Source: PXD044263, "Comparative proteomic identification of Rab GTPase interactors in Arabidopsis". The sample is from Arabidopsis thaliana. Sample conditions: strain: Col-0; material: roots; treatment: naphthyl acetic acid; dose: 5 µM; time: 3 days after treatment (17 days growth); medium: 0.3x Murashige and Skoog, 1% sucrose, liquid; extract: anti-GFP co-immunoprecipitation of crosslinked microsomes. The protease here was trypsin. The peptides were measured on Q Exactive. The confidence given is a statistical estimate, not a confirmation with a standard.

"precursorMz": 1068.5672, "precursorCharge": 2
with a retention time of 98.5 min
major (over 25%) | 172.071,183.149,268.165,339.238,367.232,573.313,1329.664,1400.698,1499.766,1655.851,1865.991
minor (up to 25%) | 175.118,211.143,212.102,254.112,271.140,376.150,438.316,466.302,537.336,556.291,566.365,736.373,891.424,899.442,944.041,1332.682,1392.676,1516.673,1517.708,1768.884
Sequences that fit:
#1 NGVPIGVVAPSFVYYPPGFR (confidence 99%)
Error: -0.3 ppm
Bonds covered: 10 of 19
Precursor neutral mass: 2135.120 Da
Order taken from the database: N1-G2, P4-I5, G6-V7, P10-V13, P16-F19
Identified fragments:
- 1329.664: y11
- 1400.698: y12
- 268.165: int PIG
- 1499.766: y13
- 573.313: y5
- 1865.991: y17
- 367.232: int GVPI
- 172.071: b2
- 183.149: int PI-CO
- 1655.851: y15
- 271.140: b3
- 556.291: y5-NH3
- 466.302: int PIGVV
- 211.143: int PI
- 899.442: y7
- 537.336: int PIGVVA
- 736.373: y6
- 254.112: b3-NH3
- 175.118: y1